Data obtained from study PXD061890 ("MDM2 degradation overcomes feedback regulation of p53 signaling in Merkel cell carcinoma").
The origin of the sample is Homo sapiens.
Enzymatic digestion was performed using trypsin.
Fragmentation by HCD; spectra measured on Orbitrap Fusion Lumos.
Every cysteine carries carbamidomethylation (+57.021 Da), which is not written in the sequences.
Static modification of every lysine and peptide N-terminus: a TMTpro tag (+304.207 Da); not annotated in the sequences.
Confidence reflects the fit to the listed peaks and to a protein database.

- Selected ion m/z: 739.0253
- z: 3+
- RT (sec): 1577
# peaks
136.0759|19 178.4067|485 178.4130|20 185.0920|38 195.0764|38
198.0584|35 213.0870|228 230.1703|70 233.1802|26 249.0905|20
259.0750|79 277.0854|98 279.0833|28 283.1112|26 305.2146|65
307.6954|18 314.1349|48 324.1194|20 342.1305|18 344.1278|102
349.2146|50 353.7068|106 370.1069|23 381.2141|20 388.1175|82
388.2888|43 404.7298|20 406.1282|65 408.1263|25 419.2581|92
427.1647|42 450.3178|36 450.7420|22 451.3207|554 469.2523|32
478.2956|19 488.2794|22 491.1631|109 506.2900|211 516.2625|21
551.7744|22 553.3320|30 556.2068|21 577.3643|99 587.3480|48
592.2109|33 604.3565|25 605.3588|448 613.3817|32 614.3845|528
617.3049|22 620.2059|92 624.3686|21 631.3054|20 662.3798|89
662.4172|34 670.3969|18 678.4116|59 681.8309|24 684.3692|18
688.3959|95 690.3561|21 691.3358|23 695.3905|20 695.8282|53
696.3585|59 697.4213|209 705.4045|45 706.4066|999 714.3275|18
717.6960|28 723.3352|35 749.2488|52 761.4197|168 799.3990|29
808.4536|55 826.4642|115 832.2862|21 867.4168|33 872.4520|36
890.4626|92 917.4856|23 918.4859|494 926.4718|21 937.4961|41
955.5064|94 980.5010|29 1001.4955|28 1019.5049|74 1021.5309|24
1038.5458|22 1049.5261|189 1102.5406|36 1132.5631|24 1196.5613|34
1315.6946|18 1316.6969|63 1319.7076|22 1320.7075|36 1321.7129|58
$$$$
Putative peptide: NSVTPDMM(ox)EEM(ox)YK (very strong)
PTMs: oxidation on M8 and oxidation on M11
Formula: C81[13C]14H153N17[15N]4O32S3
Precursor error: +1.7 ppm
Intensity explained: 73%
Cleavages seen: 11 of 12
Fragment assignments: 706.4066 is b4; 451.3207 is y1; 614.3845 is y2; 918.4859 is b6; 605.3588 is b3; 213.0870 is int. PD; 506.2900 is b2; 697.4213 is y3-64; 1049.5261 is b7; 761.4197 is y3; 826.4642 is y4-64; 491.1631 is int. PDMM(ox); 344.1278 is int. PDM; 577.3643 is a3; 277.0854 is int. M(ox)E; 688.3959 is b4-18; 955.5064 is y5-64; 419.2581 is b1; 620.2059 is int. PDMM(ox)E; 890.4626 is y4; 388.1175 is int. M(ox)EE-18; 259.0750 is int. M(ox)E-18; 1019.5049 is y5; 305.2146 is tag ion; 406.1282 is int. M(ox)EE; 678.4116 is a4; 749.2488 is int. PDMM(ox)EE; 349.2146 is y3-64^2+; 587.3480 is b3-18; 314.1349 is int. TPD; 185.0920 is int. PD-28; 1102.5406 is y6-64; 872.4520 is y4-18; 1196.5613 is b8; 279.0833 is int. MM(ox); 717.6960 is prec-64^3+; 1001.4955 is y5-18; 408.1263 is int. MM(ox)E; 1021.5309 is a7; 1132.5631 is b8-64; 488.2794 is b2-18; 249.0905 is int. M(ox)E-28; 381.2141 is y3^2+; 136.0759 is Imm-Y; 478.2956 is a2; 307.6954 is y2^2+